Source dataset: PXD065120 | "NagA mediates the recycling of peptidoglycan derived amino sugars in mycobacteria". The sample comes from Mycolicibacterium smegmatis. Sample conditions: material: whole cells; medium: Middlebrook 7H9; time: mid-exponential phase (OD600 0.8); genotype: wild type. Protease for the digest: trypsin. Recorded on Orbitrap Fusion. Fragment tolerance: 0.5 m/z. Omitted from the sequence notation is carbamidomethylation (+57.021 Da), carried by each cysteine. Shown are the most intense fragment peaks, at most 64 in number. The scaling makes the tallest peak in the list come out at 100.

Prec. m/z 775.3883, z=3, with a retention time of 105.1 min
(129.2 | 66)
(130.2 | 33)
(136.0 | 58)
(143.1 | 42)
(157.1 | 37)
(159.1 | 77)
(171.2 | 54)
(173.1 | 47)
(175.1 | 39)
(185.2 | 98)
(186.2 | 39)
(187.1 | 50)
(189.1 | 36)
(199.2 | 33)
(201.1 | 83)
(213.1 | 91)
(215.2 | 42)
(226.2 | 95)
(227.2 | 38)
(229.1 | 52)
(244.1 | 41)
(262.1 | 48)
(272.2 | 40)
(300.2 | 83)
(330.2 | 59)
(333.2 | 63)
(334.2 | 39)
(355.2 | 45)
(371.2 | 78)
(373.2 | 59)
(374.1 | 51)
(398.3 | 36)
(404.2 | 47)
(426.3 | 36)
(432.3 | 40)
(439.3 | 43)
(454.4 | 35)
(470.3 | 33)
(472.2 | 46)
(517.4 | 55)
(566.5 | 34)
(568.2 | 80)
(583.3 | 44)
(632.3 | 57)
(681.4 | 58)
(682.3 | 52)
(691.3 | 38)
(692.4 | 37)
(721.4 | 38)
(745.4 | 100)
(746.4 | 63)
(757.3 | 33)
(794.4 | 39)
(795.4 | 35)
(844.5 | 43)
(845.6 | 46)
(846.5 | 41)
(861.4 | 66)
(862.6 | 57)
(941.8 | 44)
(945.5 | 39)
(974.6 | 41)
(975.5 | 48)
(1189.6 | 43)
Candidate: STTTVEFDALAGGETVLDLAADK (confidence 0.90)
Modified residues: none
Calculated monoisotopic mass: 2323.1431 Da
Error: -0.0 ppm
Matched intensity: 18%
From protein: Aminopeptidase N (MSMEI_4573, I7FI17)
Protein positions: 43-65
Residues the ladder does not order: S1-T2, T3-G12, G13-E14, D22-K23
Peak identities:
(129.2 | 66) y1-H2O
(130.2 | 33) ?
(136.0 | 58) ?
(143.1 | 42) ?
(157.1 | 37) ?
(159.1 | 77) ?
(171.2 | 54) ?
(173.1 | 47) ?
(175.1 | 39) ?
(185.2 | 98) ?
(186.2 | 39) ?
(187.1 | 50) ?
(189.1 | 36) b2
(199.2 | 33) ?
(201.1 | 83) ?
(213.1 | 91) ?
(215.2 | 42) ?
(226.2 | 95) ?
(227.2 | 38) ?
(229.1 | 52) ?
(244.1 | 41) ?
(262.1 | 48) y2
(272.2 | 40) ?
(300.2 | 83) ?
(330.2 | 59) ?
(333.2 | 63) y3
(334.2 | 39) ?
(355.2 | 45) ?
(371.2 | 78) ?
(373.2 | 59) ?
(374.1 | 51) ?
(398.3 | 36) ?
(404.2 | 47) y4
(426.3 | 36) ?
(432.3 | 40) ?
(439.3 | 43) ?
(454.4 | 35) ?
(470.3 | 33) ?
(472.2 | 46) ?
(517.4 | 55) y5
(566.5 | 34) y11++
(568.2 | 80) ?
(583.3 | 44) ?
(632.3 | 57) y6
(681.4 | 58) ?
(682.3 | 52) ?
(691.3 | 38) ?
(692.4 | 37) ?
(721.4 | 38) ?
(745.4 | 100) y7
(746.4 | 63) ?
(757.3 | 33) ?
(794.4 | 39) ?
(795.4 | 35) ?
(844.5 | 43) y8
(845.6 | 46) ?
(846.5 | 41) ?
(861.4 | 66) ?
(862.6 | 57) ?
(941.8 | 44) ?
(945.5 | 39) y9
(974.6 | 41) ?
(975.5 | 48) ?
(1189.6 | 43) ?